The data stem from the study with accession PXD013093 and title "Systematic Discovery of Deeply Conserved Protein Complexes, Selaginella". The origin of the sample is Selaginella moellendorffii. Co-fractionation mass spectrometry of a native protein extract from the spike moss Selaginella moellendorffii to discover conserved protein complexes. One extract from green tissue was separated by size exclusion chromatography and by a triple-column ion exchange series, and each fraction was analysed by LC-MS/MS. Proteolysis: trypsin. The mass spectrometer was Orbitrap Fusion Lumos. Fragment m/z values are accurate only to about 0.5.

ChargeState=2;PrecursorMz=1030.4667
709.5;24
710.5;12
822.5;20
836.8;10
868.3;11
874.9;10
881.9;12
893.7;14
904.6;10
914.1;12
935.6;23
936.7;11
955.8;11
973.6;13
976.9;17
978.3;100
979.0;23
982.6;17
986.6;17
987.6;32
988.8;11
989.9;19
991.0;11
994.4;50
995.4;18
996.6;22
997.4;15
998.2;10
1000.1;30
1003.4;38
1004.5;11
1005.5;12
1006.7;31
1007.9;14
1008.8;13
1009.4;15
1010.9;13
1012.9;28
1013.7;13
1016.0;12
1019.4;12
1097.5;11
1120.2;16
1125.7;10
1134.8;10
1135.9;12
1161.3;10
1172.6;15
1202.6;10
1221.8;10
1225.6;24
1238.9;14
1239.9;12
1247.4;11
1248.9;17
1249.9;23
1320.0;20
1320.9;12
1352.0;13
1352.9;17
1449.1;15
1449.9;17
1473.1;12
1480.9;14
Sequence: YATFEEANQALLEM(ox)EER
Est. probability: 99%
Calculated mass: 2058.9204 Da
Error: -0.8 ppm
Share of listed intensity explained: 18%
Order taken from the database: Y1-A7, M14-R17
Peaks accounted for:
709.5,y5
710.5,y5 13C
822.5,y6
935.6,y7
936.7,y7 13C
1006.7,y8
1007.9,y8 13C
1125.7,b10
1134.8,y9
1221.8,b11-NH3
1248.9,y10
1480.9,b13